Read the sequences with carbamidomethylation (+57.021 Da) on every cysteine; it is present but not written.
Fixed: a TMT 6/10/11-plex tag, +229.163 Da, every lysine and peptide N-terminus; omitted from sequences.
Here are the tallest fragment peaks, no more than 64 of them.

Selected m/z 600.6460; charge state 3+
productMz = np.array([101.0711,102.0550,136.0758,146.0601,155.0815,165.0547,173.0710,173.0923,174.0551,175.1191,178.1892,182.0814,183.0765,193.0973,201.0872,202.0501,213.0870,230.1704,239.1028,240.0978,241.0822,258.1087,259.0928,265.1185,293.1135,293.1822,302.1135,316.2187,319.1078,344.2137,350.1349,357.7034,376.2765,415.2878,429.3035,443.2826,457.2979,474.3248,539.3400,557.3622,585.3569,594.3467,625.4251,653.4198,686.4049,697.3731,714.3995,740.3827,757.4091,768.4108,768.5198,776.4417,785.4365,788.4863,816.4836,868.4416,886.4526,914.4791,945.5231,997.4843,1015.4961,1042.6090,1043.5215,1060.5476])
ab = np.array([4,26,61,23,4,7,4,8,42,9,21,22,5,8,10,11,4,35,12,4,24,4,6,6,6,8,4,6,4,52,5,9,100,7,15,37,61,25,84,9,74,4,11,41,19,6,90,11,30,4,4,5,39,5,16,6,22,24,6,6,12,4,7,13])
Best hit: NLQEAEEW[Dioxidation]YK
Posterior probability: 90%
Alternative assignments: -
Elemental formula: C75[13C]8H124N16[15N]2O26 | Theoretical neutral mass: 1798.9143 Da | Matched intensity: 69% | Backbone bonds with an ion: 9 of 9 | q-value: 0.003
Peak assignments: 376.2765 (y1), 539.3400 (y2), 757.4091 (y3), 886.4526 (y4), 1015.4961 (y5), 344.2137 (b1), 457.2979 (b2), 585.3569 (b3), 714.3995 (b4), 785.4365 (b5), 914.4791 (b6), 1043.5215 (b7), 740.3827 (y3-NH3), 868.4416 (y4-H2O), 997.4843 (y5-H2O), 697.3731 (b4-NH3), 768.4108 (b5-NH3), 316.2187 (a1), 429.3035 (a2), 557.3622 (a3), 686.4049 (a4), 173.0923 (internal EA-CO), 183.0765 (internal EA-H2O), 201.0872 (internal EA), 240.0978 (internal QE-H2O), 241.0822 (internal EE-H2O), 258.1087 (internal QE), 259.0928 (internal EE), 101.0711 (imm(Q)), 102.0550 (imm(E)), 136.0758 (imm(Y)), 230.1704 (cleaved tag)

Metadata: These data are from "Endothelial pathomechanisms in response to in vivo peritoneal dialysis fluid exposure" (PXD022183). In terms of species, the sample is from Homo sapiens. Peptides were generated by digestion with trypsin. Recorded with HCD fragmentation (instrument: Q Exactive).